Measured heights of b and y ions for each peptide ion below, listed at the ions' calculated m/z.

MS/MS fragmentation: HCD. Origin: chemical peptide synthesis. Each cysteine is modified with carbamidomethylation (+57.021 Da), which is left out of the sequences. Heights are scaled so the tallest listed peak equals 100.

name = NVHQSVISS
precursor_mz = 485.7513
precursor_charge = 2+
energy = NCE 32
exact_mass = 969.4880
| m/z | интенсивность | отнесение |
| --- | --- | --- |
| 106.050 | 36 | y1 |
| 193.082 | 100 | y2 |
| 283.638 | 5 | b5²⁺ |
| 333.172 | 16 | b6²⁺ |
| 351.178 | 34 | b3 |
| 433.230 | 5 | b8²⁺ |
| 479.236 | 37 | b4 |
| 566.268 | 51 | b5 |
| 665.337 | 65 | b6 |
| 778.421 | 25 | b7 |
//

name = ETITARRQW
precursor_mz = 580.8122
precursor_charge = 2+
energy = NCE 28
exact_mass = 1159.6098
| m/z | интенсивность | отнесение |
| --- | --- | --- |
| 205.097 | 27 | y1 |
| 231.098 | 34 | b2 |
| 333.156 | 13 | y2 |
| 344.182 | 9 | b3 |
| 358.701 | 10 | y5²⁺ |
| 414.738 | 11 | b7²⁺ |
| 465.767 | 15 | y7²⁺ |
| 478.767 | 54 | b8²⁺ |
| 489.257 | 12 | y3 |
| 516.291 | 100 | y8²⁺ |
| 672.367 | 11 | b6 |
| 828.469 | 10 | b7 |
//

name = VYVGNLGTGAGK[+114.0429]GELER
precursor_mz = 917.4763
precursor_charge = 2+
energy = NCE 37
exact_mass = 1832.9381
| m/z | интенсивность | отнесение |
| --- | --- | --- |
| 175.119 | 25 | y1 |
| 263.139 | 54 | b2 |
| 304.162 | 7 | y2 |
| 362.207 | 2 | b3 |
| 417.246 | 14 | y3 |
| 419.229 | 3 | b4 |
| 487.257 | 2 | y8²⁺ |
| 515.767 | 1 | y9²⁺ |
| 533.272 | 2 | b5 |
| 546.288 | 4 | y4 |
| 566.291 | 2 | y10²⁺ |
| 603.310 | 25 | y5 |
| 646.356 | 2 | b6 |
| 651.344 | 2 | y12²⁺ |
| 845.448 | 8 | y6 |
| 902.469 | 30 | y7 |
| 973.506 | 17 | y8 |
| 1030.528 | 46 | y9 |
| 1131.575 | 28 | y10 |
| 1188.597 | 100 | y11 |
| 1301.681 | 24 | y12 |
| 1415.724 | 10 | y13 |
| 1472.745 | 33 | y14 |
| 1571.814 | 10 | y15 |
//

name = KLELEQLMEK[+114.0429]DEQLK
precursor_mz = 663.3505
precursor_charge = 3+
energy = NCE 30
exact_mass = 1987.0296
| m/z | интенсивность | отнесение |
| --- | --- | --- |
| 147.113 | 33 | y1 |
| 242.186 | 10 | b2 |
| 260.197 | 21 | y2 |
| 307.181 | 3 | b5²⁺ |
| 371.211 | 16 | b6²⁺ |
| 388.255 | 10 | y3 |
| 427.753 | 10 | b7²⁺ |
| 437.735 | 18 | y6²⁺ |
| 484.313 | 15 | b4 |
| 502.256 | 17 | y7²⁺ |
| 517.298 | 27 | y4 |
| 567.777 | 34 | y8²⁺ |
| 613.356 | 37 | b5 |
| 624.319 | 9 | y9²⁺ |
| 632.325 | 61 | y5 |
| 678.863 | 7 | b10²⁺ |
| 688.348 | 8 | y10²⁺ |
| 736.377 | 4 | b11²⁺ |
| 741.414 | 88 | b6 |
| 752.869 | 7 | y11²⁺ |
| 800.898 | 7 | b12²⁺ |
| 809.411 | 16 | y12²⁺ |
| 854.498 | 89 | b7 |
| 864.927 | 15 | b13²⁺ |
| 873.933 | 25 | y13²⁺ |
| 874.463 | 75 | y6 |
| 921.469 | 11 | b14²⁺ |
| 930.475 | 24 | y14²⁺ |
| 1003.505 | 100 | y7 |
| 1114.581 | 13 | b9 |
| 1134.546 | 61 | y8 |
| 1247.630 | 12 | y9 |
//

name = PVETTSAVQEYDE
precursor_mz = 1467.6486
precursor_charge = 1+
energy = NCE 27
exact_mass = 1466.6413
| m/z | интенсивность | отнесение |
| --- | --- | --- |
| 197.128 | 10 | b2 |
| 263.087 | 5 | y2 |
| 326.171 | 52 | b3 |
| 426.151 | 4 | y3 |
| 427.219 | 39 | b4 |
| 528.266 | 25 | b5 |
| 555.193 | 5 | y4 |
| 615.298 | 28 | b6 |
| 683.252 | 22 | y5 |
| 686.336 | 86 | b7 |
| 782.320 | 8 | y6 |
| 785.404 | 100 | b8 |
| 853.357 | 4 | y7 |
| 913.463 | 46 | b9 |
| 940.389 | 9 | y8 |
| 1041.437 | 5 | y9 |
| 1042.505 | 62 | b10 |
| 1142.485 | 5 | y10 |
| 1205.568 | 19 | b11 |
| 1271.527 | 2 | y11 |
| 1320.595 | 22 | b12 |
//

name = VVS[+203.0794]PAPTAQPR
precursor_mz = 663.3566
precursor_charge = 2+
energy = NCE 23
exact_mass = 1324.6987
| m/z | интенсивность | отнесение |
| --- | --- | --- |
| 199.144 | 35 | b2 |
| 272.172 | 3 | y2 |
| 335.188 | 3 | y6²⁺ |
| 419.233 | 100 | y8²⁺ |
| 489.255 | 6 | b3 |
| 564.288 | 3 | y9²⁺ |
| 669.368 | 31 | y6 |
| 740.405 | 2 | y7 |
| 837.458 | 74 | y8 |
| 1127.569 | 2 | y9 |
//

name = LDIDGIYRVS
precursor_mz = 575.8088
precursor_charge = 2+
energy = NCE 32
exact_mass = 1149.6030
| m/z | интенсивность | отнесение |
| --- | --- | --- |
| 229.118 | 44 | b2 |
| 342.202 | 3 | b3 |
| 361.219 | 9 | y3 |
| 457.229 | 3 | b4 |
| 514.251 | 6 | b5 |
| 524.283 | 39 | y4 |
| 637.367 | 10 | y5 |
| 694.388 | 94 | y6 |
| 809.415 | 100 | y7 |
| 922.499 | 45 | y8 |
| 946.499 | 2 | b8 |
| 1037.526 | 31 | y9 |
//

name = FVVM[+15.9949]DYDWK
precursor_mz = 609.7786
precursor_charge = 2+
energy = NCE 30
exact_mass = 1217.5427
| m/z | интенсивность | отнесение |
| --- | --- | --- |
| 147.113 | 12 | y1 |
| 247.144 | 80 | b2 |
| 333.192 | 59 | y2 |
| 346.213 | 9 | b3 |
| 437.176 | 5 | y6²⁺ |
| 448.219 | 12 | y3 |
| 486.710 | 29 | y7²⁺ |
| 493.248 | 3 | b4 |
| 536.244 | 2 | y8²⁺ |
| 608.275 | 2 | b5 |
| 611.282 | 17 | y4 |
| 726.309 | 34 | y5 |
| 873.345 | 54 | y6 |
| 886.365 | 3 | b7 |
| 972.413 | 100 | y7 |
| 1071.482 | 10 | y8 |
//

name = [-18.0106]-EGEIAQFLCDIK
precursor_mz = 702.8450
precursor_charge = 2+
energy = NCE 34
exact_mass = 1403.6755
| m/z | интенсивность | отнесение |
| --- | --- | --- |
| 147.113 | 26 | y1 |
| 169.061 | 7 | b2 |
| 260.197 | 37 | y2 |
| 298.103 | 42 | b3 |
| 375.224 | 21 | y3 |
| 411.187 | 100 | b4 |
| 482.225 | 54 | b5 |
| 535.254 | 65 | y4 |
| 610.283 | 10 | b6 |
| 648.339 | 55 | y5 |
| 757.352 | 20 | b7 |
| 795.407 | 96 | y6 |
| 923.466 | 44 | y7 |
| 994.503 | 74 | y8 |
| 1107.587 | 3 | y9 |
//